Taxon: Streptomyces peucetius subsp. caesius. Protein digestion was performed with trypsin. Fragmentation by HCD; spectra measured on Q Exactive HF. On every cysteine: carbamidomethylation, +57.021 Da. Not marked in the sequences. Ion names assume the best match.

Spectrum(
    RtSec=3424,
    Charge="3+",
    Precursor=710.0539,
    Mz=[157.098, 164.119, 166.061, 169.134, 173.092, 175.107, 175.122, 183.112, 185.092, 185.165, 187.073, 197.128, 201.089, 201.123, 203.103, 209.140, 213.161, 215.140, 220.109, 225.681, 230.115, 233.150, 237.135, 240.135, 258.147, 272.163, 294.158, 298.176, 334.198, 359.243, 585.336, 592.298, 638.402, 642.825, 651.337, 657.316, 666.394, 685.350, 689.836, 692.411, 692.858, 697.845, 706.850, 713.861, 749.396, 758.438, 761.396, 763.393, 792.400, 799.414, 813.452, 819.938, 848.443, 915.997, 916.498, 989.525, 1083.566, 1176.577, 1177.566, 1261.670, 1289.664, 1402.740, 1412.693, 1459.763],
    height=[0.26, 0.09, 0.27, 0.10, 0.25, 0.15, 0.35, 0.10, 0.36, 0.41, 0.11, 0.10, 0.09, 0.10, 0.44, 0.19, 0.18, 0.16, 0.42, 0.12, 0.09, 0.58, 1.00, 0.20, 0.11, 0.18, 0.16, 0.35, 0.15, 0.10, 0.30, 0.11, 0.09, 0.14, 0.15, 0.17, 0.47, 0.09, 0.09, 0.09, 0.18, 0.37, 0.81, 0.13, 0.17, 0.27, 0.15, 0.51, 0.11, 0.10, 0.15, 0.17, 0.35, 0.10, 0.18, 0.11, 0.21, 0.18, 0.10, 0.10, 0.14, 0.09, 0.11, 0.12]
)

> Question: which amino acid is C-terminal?
Leucine or isoleucine, L/I.

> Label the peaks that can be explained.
{"a2": 209.14, "y2-H2O": 215.14, "y2": 233.15, "b2": 237.14, "GVT-H2O internal": 240.14, "GVT internal": 258.15, "SAL internal": 272.16, "b3": 294.16, "y3": 334.20, "b11++": 592.30, "b12++": 642.83, "b13-H2O++": 697.85, "b13++": 706.85, "b14++": 763.39, "b15++": 819.94, "b16++": 848.44, "b13": 1412.69}

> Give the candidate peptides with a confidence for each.
VHGSALFERGETQILGVTTL, 99%

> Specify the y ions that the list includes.
y2 and y3.

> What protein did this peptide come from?
Polyribonucleotide nucleotidyltransferase (pnp, A0ABY6IDH1), residues 361 to 380.